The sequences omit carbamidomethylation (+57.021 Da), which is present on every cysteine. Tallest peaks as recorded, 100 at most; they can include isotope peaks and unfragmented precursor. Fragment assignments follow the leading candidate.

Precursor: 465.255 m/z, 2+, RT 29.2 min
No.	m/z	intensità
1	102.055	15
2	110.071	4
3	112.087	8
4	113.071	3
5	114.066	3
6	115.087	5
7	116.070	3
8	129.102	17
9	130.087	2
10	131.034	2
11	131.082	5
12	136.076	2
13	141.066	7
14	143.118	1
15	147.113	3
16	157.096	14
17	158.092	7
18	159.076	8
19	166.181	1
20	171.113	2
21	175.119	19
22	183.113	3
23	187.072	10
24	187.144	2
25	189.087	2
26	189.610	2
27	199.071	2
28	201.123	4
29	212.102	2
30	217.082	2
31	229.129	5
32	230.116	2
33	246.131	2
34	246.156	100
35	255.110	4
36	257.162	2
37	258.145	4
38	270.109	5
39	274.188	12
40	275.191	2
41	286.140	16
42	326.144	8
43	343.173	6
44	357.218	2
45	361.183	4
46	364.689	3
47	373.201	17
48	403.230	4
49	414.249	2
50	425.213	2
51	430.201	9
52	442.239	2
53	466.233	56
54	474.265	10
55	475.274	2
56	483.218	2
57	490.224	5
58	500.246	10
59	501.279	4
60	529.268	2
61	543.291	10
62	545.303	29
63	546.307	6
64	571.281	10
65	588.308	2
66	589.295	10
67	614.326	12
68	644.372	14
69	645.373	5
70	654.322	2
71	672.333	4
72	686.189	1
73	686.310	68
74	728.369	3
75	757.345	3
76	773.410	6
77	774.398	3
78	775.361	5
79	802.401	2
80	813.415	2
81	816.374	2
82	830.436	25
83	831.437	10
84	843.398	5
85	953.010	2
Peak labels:
102.055 → imm(E)
112.087 → imm(R-NH3)
129.102 → a(2)
157.096 → b(2)
158.092 → y(1)-NH3
175.119 → y(1)
257.162 → y(2)-NH3
258.145 → a(3)
274.188 → y(2)
275.191 → y(2) 13C
286.140 → b(3)
403.230 → y(3)
474.265 → y(4)
545.303 → y(5)
546.307 → y(5) 13C
644.372 → y(6)
645.373 → y(6) 13C
773.410 → y(7)
813.415 → y(8)-NH3
830.436 → y(8)
831.437 → y(8) 13C
Sequence: VGQ[Deamidated]VAAEVR
Confidence: secure
Molecular formula: C39H68N12O14; Monoisotopic mass: 928.4978 Da; Explained intensity: 32%; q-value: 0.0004; Species: Cupriavidus metallidurans; Precursor neutral mass: 928.495 Da

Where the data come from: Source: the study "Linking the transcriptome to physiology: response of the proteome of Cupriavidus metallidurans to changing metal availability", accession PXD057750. The sample comes from Cupriavidus metallidurans CH34. Sample details: medium: Tris-buffered mineral salt medium with sodium gluconate. Digested with trypsin. Acquisition details: instrument Orbitrap Exploris 480, fragmentation HCD.